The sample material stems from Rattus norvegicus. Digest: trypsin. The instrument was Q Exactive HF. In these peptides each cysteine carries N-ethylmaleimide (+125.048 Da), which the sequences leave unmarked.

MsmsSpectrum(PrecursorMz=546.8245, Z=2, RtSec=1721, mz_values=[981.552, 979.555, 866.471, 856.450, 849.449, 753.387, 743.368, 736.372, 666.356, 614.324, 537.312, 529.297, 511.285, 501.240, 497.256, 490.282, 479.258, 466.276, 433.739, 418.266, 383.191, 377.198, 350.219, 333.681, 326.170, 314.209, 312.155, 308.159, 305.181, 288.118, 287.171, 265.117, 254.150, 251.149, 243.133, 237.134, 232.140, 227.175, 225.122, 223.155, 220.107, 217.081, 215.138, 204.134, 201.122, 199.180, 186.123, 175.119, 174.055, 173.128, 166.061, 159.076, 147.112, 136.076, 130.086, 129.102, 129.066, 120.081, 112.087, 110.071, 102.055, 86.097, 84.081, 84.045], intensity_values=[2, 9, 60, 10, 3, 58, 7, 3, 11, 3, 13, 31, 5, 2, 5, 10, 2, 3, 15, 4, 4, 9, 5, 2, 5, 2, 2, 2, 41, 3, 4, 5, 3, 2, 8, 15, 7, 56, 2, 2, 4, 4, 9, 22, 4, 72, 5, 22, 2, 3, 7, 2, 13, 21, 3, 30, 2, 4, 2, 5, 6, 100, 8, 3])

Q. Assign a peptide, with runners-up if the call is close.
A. ILISEAYKR
Match probability: 99%

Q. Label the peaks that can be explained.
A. 175.119 [y1] | 466.276 [y3] | 537.312 [y4] | 666.356 [y5] | 333.681 [y5++] | 753.387 [y6] | 377.198 [y6++] | 866.471 [y7] | 433.739 [y7++] | 979.555 [y8] | 490.282 [y8++] | 227.175 [b2] | 849.449 [y7-NH3] | 199.180 [a2] | 173.128 [int(IS-CO)] | 201.122 [int(IS)] | 217.081 [int(SE)] | 288.118 [int(SEA)] | 314.209 [int(LIS)] | 84.045 [E-H2O immonium] | 84.081 [K-NH3 immonium] | 86.097 [L/I immonium] | 102.055 [E immonium] | 112.087 [R-NH3 immonium] | 136.076 [Y immonium]

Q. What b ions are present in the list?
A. b2.

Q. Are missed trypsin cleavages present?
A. The sequence shows 1: after K8.

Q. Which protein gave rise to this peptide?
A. AFG3 like matrix AAA peptidase subunit 2 (Afg3l2, F1LN92), residues 702 to 710.